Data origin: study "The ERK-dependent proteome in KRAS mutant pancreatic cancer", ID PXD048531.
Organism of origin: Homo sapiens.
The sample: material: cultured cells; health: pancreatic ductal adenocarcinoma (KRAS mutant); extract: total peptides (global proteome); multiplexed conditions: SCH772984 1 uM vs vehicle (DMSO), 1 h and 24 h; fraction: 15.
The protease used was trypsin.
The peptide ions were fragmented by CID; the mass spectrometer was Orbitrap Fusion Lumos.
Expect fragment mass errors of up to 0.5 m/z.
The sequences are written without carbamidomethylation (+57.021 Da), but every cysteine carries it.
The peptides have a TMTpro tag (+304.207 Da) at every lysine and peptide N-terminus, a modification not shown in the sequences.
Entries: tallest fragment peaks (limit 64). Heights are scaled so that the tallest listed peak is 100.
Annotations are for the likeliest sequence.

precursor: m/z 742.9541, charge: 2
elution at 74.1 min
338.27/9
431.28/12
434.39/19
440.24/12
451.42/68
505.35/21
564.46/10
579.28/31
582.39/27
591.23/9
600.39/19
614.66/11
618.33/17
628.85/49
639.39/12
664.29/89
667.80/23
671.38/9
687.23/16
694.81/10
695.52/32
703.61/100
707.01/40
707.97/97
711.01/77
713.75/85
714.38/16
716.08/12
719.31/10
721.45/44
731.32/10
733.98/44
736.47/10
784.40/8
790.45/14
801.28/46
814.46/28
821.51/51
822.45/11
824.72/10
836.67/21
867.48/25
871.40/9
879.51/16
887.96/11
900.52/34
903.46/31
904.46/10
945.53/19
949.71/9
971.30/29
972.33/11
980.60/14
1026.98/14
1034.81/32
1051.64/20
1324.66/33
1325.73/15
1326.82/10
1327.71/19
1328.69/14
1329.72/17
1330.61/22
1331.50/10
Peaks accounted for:
m/z 451.42: y1 +K
m/z 582.39: y2 +M
m/z 695.52: y3 +I
m/z 867.48: y5 +TA
m/z 980.60: y6 +I
m/z 1051.64: y7 +A
m/z 505.35: b2 +EA
m/z 618.33: b3 +I
m/z 719.31: b4 +T
m/z 790.45: b5 +A
m/z 903.46: b6 +I
m/z 1034.81: b7 +M
m/z 564.46: y2-H2O
m/z 600.39: b3-H2O
m/z 733.98: precursor-H2O++
m/z 904.46: b6 isotope
Candidate: EAITAIMK - near certain, 99%
Modifications: only the fixed ones | Calculated monoisotopic mass: 1483.8929 Da | Intensity explained: 24% | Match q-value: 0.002